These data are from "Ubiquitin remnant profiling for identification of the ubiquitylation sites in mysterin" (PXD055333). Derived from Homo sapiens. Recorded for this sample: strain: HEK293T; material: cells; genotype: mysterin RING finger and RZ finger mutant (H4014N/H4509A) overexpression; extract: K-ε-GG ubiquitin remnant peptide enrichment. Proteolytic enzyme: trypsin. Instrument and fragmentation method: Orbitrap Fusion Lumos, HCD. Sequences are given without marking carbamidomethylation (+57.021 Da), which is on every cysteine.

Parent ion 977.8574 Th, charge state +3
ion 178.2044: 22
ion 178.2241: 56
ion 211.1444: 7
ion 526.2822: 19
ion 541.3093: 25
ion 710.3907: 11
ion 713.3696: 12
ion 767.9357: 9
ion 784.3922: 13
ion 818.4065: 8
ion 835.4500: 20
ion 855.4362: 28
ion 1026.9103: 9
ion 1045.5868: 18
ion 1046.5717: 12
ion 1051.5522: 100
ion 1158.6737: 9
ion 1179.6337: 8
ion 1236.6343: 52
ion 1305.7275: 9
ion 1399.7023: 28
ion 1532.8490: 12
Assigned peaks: y5 at 541.3093 | y7 at 713.3696 | y8 at 784.3922 | y9 at 855.4362 | y11 at 1051.5522 | y11²⁺ at 526.2822 | y12 at 1179.6337 | y13 at 1236.6343 | y14 at 1399.7023 | b6 at 835.4500 | b8 at 1045.5868 | b9 at 1158.6737 | b10 at 1305.7275 | b11²⁺ at 710.3907 | b12 at 1532.8490 | b6-NH3 at 818.4065 | int. LP at 211.1444
Call: FAK[GG]NFLPILFNLYGQPVAAGDTPAPR (99%)
Mods: a diglycine remnant of ubiquitin on K3; Elemental formula: C138H207N35O36; Share of listed intensity explained: 78%; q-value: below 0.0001; Protein match: RRP12-like protein (RRP12, Q5JTH9); Protein positions: 685-710; Protein's organism: Homo sapiens